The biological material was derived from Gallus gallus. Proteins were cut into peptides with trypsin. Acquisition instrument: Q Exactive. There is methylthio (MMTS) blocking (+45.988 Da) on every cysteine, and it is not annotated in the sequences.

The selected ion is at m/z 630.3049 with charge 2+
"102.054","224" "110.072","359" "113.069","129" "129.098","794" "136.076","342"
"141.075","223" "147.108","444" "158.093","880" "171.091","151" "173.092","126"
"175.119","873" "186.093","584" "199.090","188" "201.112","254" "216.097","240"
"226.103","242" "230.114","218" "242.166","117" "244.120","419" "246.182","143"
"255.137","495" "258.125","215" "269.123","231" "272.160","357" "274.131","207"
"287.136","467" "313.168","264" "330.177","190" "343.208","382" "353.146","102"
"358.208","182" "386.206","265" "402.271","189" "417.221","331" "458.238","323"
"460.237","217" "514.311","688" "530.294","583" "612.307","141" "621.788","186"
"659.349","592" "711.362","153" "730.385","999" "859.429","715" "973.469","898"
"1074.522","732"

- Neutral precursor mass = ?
  1258.595 Da; that is (m/z − 1.00728) times 2.

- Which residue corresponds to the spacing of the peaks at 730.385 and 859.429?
  Observed 129.044, residue mass 129.043, matched to glutamate (E).

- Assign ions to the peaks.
  102.05 -> Imm-E, 158.09 -> a2, 173.09 -> internal AT, 175.12 -> y1, 216.10 -> internal TN, 269.12 -> b3-18, 287.14 -> b3, 330.18 -> y5^2, 417.22 -> y3, 621.79 -> precursor-17^2, 659.35 -> y5, 730.39 -> y6, 859.43 -> y7, 973.47 -> y8, 1074.52 -> y9

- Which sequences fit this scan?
  NATNEAEINQR
Confidence: 0.99

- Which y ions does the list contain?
  y1, y3, y5, y6, y7, y8 and y9.